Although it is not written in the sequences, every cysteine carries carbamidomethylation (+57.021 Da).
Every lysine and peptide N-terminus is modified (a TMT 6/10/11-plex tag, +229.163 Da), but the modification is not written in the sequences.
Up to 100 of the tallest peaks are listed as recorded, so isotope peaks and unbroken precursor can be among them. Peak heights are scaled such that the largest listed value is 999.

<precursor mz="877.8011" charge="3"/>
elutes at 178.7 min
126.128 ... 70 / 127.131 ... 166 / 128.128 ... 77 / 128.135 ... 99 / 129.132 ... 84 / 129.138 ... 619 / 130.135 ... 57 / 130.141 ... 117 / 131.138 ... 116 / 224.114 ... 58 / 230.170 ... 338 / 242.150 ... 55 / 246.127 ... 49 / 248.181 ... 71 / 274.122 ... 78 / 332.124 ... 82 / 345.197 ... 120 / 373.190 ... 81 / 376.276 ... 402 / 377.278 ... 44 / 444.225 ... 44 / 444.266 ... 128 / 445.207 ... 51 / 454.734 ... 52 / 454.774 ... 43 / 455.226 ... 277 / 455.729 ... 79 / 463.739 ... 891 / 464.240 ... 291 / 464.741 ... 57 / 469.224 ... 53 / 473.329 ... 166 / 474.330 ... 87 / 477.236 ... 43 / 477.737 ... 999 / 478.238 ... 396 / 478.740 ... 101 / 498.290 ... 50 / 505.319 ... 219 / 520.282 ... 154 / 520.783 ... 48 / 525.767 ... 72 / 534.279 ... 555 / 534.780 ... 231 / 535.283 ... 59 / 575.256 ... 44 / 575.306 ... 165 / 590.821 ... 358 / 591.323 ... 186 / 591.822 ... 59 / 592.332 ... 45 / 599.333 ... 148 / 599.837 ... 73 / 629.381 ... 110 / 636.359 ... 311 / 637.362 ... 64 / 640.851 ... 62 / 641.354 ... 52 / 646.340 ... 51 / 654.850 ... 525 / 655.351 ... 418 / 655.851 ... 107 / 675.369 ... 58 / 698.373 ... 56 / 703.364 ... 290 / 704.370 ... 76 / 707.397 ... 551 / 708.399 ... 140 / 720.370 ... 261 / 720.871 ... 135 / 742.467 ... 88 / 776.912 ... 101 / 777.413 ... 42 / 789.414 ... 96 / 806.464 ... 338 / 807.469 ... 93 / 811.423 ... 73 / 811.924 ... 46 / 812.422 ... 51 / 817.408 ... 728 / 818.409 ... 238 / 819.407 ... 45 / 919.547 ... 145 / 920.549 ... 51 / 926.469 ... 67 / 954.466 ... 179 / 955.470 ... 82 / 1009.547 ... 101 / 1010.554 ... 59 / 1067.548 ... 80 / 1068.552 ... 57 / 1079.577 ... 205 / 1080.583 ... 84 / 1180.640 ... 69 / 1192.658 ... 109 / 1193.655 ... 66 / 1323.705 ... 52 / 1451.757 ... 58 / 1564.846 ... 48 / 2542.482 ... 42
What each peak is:
126.128	reporter
127.131	reporter
128.128	reporter
128.135	reporter
129.132	reporter
129.138	reporter
130.135	reporter
130.141	reporter
131.138	reporter
230.170	whole tag
242.150	int LQ
246.127	int LC-CO
274.122	int LC
345.197	b(1)
373.190	int LQM
376.276	y(1)
377.278	y(1) isotope
444.225	int CLVA
444.266	b(2)
469.224	b(6)-NH3^2
477.737	b(6)^2
478.238	b(6)^2 isotope
478.740	b(6)^2 2nd isotope
505.319	y(2)
525.767	b(7)-NH3^2
534.279	b(7)^2
534.780	b(7)^2 isotope
535.283	b(7)^2 2nd isotope
575.306	b(3)
590.821	b(8)^2
591.323	b(8)^2 isotope
591.822	b(8)^2 2nd isotope
636.359	y(3)
637.362	y(3) isotope
646.340	b(9)-NH3^2
654.850	b(9)^2
655.351	b(9)^2 isotope
655.851	b(9)^2 2nd isotope
675.369	a(4)
703.364	b(4)
704.370	b(4) isotope
707.397	y(4)
708.399	y(4) isotope
720.370	b(10)^2
720.871	b(10)^2 isotope
776.912	b(11)^2
777.413	b(11)^2 isotope
789.414	a(5)
806.464	y(5)
807.469	y(5) isotope
817.408	b(5)
818.409	b(5) isotope
819.407	b(5) 2nd isotope
919.547	y(6)
920.549	y(6) isotope
926.469	a(6)
954.466	b(6)
955.470	b(6) isotope
1067.548	b(7)
1068.552	b(7) isotope
1079.577	y(7)
1080.583	y(7) isotope
1180.640	b(8)
1192.658	y(8)
1193.655	y(8) isotope
1323.705	y(9)
1451.757	y(10)
1564.846	y(11)
Candidates:
#1 DVMQNHLLQMLCLVAMEK (prob. 99%)
Precursor error: -0.3 ppm; Backbone bonds with an ion: 17 of 17; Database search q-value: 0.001; Taxon: Homo sapiens; Observed mass: 2630.381 Da; Order not shown by the fragments: none

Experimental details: The sample derives from Homo sapiens. Sample conditions: material: lung tissue; clinical group: never-smoker lung adenocarcinoma without EGFR or ALK alteration; extract: tryptic peptides, high-pH reversed-phase fraction, global proteome; fraction: 24. The protein sample was treated with trypsin for digestion. MS2 spectra: HCD, acquired on Q Exactive.